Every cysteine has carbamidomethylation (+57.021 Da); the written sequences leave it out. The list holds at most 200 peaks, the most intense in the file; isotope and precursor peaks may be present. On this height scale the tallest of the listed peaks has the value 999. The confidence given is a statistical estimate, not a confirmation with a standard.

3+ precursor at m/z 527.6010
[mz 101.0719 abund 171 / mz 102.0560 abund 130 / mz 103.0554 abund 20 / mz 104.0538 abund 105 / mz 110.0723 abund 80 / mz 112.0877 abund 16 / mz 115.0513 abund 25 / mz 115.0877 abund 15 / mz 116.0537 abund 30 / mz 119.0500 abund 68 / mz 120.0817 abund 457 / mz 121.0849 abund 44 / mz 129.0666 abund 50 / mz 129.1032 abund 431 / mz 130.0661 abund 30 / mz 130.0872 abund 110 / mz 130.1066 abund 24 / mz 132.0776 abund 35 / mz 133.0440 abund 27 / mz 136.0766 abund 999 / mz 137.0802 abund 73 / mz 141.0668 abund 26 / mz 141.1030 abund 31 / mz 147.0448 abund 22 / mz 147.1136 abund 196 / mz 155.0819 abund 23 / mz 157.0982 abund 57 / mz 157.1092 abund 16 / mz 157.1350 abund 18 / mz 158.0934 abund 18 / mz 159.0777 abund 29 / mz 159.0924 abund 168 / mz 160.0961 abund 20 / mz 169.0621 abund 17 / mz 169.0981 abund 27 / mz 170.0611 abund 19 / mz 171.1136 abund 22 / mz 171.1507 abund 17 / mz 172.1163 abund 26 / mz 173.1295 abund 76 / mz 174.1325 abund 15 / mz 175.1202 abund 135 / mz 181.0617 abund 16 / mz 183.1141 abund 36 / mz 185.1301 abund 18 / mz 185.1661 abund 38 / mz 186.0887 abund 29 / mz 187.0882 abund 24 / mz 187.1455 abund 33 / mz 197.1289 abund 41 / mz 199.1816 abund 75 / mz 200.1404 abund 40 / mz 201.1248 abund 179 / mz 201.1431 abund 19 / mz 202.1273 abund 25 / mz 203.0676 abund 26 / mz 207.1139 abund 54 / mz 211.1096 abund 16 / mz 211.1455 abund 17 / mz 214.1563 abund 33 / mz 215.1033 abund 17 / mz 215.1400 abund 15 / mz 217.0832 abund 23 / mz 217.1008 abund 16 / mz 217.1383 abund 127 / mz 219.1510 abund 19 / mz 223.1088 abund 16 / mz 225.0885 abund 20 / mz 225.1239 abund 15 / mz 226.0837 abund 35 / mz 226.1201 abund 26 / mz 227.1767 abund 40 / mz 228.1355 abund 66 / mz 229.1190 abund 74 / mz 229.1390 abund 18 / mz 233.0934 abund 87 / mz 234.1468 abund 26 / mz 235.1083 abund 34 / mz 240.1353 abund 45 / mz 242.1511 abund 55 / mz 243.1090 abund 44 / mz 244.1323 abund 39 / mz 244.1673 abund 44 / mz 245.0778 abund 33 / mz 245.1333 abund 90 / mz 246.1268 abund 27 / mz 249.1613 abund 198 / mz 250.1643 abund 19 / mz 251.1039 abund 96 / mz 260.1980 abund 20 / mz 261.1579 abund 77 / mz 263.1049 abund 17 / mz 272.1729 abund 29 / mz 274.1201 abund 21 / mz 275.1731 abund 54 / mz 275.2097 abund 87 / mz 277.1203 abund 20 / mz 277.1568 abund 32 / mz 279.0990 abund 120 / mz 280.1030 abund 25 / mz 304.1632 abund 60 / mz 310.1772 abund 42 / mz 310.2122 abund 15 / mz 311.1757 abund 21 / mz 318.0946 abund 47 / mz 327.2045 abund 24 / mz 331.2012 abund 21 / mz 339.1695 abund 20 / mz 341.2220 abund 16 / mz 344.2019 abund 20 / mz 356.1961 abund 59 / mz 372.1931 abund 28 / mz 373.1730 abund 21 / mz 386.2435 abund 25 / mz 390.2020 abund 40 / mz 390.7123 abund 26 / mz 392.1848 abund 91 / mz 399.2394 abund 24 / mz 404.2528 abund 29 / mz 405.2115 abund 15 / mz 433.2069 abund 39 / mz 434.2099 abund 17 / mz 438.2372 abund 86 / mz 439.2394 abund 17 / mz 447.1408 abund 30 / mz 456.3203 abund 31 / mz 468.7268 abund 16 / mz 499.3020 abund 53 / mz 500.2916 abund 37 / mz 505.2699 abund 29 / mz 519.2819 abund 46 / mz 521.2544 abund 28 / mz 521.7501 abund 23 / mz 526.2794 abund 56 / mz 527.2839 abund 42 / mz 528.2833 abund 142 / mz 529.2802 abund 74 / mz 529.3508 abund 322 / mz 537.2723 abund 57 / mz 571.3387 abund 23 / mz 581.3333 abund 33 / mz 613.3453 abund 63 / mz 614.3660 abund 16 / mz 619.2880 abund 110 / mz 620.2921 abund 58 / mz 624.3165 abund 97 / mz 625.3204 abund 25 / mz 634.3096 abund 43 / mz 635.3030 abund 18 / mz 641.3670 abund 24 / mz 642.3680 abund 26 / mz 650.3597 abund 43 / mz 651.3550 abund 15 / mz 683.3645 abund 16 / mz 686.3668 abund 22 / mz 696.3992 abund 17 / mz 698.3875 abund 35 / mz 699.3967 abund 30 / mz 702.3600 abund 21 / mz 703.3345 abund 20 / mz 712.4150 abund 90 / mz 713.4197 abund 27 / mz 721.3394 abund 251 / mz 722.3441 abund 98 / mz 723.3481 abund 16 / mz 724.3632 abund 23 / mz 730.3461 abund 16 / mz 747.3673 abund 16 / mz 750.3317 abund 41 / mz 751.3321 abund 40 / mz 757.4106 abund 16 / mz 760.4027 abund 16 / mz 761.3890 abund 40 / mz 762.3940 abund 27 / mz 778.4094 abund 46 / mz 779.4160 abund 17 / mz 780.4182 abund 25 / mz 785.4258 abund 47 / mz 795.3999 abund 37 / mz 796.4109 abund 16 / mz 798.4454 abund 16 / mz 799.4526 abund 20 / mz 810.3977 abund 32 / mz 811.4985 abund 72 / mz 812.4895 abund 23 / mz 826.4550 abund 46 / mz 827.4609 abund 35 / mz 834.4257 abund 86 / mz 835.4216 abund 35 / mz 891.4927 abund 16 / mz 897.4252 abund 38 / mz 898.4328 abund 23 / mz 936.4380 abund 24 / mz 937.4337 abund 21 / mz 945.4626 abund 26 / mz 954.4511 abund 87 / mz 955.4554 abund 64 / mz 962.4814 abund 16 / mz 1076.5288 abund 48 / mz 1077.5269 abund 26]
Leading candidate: YDILNQISDDEKK (prob. 99%)
Mods: none
Molecular formula: C68H109N17O26
Calculated monoisotopic mass: 1579.7730 Da
Mass error: +5.2 ppm
Intensity explained: 33%
Backbone bonds with an ion: 11 of 12
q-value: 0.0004
Protein match: Malate dehydrogenase, cytoplasmic (MDH1, P83778)
Location: 303-315
Observed mass: 1579.781 Da
Stretches of unproven order: Y1-D2
Annotation: immonium Q = 101.0719 | immonium E = 102.0560 | y1-H2O = 129.1032 | y1-NH3 = 130.0872 | y1-H2O isotope = 130.1066 | immonium Y = 136.0766 | immonium Y isotope = 137.0802 | y1 = 147.1136 | a2 = 251.1039 | y2 = 275.2097 | b2 = 279.0990 | b2 isotope = 280.1030 | SDD internal = 318.0946 | ILN internal = 341.2220 | LNQ internal = 356.1961 | DEK internal = 373.1730 | y3-H2O = 386.2435 | b3 = 392.1848 | y3 = 404.2528 | SDDE internal = 447.1408 | b4 = 505.2699 | y4 = 519.2819 | y5 = 634.3096 | y6-H2O = 703.3345 | y6 = 721.3394 | y6 isotope = 722.3441 | y6 2nd isotope = 723.3481 | b6-NH3 = 730.3461 | b6 = 747.3673 | y7 = 834.4257 | y7 isotope = 835.4216 | y8-NH3 = 945.4626 | y8 = 962.4814 | y9 = 1076.5288 | y9 isotope = 1077.5269
Probable co-eluting peptide: MLVVNPLNR [z=2] - y1 = 175.1202 | b2 = 245.1333 | b3 = 344.2019 | y4 = 499.3020 | y5 = 613.3453 | y6 = 712.4150

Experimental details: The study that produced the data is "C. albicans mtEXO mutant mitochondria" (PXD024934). Sample origin: Candida albicans. The study examines how loss of the main mitochondrial RNA-degrading complex (mtEXO) changes the mitochondrial proteome of Candida albicans. Proteins from mitochondria isolated from mutant and control strains were compared by LC-MS/MS. Experimental condition: material: isolated mitochondria; extract: FASP trypsin digest. Protease used: trypsin. Peptides were fragmented with HCD and the spectra were recorded on LTQ Orbitrap Elite.